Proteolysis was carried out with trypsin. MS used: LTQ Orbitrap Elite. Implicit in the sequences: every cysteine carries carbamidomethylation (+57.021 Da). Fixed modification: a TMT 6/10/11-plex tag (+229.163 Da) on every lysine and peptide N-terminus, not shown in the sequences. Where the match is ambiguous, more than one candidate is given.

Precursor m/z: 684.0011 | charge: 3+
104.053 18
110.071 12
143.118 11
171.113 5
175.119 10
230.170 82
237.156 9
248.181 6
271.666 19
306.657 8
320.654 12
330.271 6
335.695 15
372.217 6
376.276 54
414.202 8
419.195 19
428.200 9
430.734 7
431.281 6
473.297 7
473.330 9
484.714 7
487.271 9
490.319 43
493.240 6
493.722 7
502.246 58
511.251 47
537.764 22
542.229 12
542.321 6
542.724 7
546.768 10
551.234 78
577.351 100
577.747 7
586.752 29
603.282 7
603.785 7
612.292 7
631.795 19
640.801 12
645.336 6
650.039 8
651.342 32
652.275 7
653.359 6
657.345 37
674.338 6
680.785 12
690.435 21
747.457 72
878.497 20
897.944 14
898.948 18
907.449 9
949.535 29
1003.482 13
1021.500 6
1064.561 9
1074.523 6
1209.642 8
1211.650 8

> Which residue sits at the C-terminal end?
K, that is, lysine.

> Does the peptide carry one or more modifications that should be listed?
Yes. To report: phosphorylation on S3.

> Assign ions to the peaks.
y1 +K 376.276
y2 +N 490.319
y3 +S 577.351
y4 +L 690.435
y5 +G 747.457
y6 +M 878.497
y7 +A 949.535
y8 +D 1064.561
b2++ +SR 237.156
b3++ +S[+79.9663] 320.654
b5++ +QS 428.200
b6++ +M 493.722
b7++ +D 551.234
b8++ +A 586.752
b9++ +M 652.275
b10++ +G 680.785
b3-H3PO4 542.321
b3-H3PO4++ 271.666
b4-H3PO4++ 335.695
b5-H2O++ 419.195
b6-H2O++ 484.714
b7-H3PO4 1003.482
b7-H3PO4++ 502.246
b7-H2O++ 542.229
b7-NH3++ 542.724
b8-H3PO4 1074.523
b8-H3PO4++ 537.764
b8-H2O++ 577.747
b9-H3PO4++ 603.282
b10-H3PO4++ 631.795
prec-H3PO4+++ 651.342
int. GL-CO 143.118
int. GL 171.113
imm(M) 104.053
whole tag 230.170
b9-H3PO4++ iso1 603.785

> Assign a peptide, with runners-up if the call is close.
1. SRS[+79.9663]QSMDAMGLSNK (probable, 85%)
2. S[+79.9663]RSQSMDAMGLSNK (outside chance, 10%)

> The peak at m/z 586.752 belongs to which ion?
The ion observed at m/z 586.752 is b8++. It represents the first 8 residues (SRSQSMDA), charge 2+.